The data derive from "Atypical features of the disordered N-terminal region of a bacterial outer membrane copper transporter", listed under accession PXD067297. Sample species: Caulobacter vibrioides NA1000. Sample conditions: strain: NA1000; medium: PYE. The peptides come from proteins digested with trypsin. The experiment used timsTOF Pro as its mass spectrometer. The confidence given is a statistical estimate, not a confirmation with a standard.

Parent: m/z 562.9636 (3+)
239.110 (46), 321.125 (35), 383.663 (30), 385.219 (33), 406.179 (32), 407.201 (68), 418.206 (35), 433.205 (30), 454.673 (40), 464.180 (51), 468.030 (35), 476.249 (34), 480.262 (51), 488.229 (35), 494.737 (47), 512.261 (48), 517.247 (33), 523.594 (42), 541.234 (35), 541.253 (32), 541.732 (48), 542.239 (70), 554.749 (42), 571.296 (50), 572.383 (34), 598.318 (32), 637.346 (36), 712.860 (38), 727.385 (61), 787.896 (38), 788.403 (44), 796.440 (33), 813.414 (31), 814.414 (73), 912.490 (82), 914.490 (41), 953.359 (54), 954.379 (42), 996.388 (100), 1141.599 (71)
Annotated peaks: 385.22 [y3], 813.41 [y8], 912.49 [y9], 1141.60 [y11], 571.30 [y11++], 433.21 [b4], 637.35 [y6-H2O], 512.26 [y10-NH3++]
Proposed peptides:
- LDGFITQVSAGVNHTK (0.90)
Formula: C74H119N21O24 | Monoisotopic mass: 1685.8737 Da | Cleavages seen: 5 of 15 | Protein: TonB-dependent receptor (CCNA_01830, A0A0H3CAE7) | Observed mass: 1685.869 Da | Residues the ladder does not order: L1-F4, T6-Q7, S9-N13, H14-K16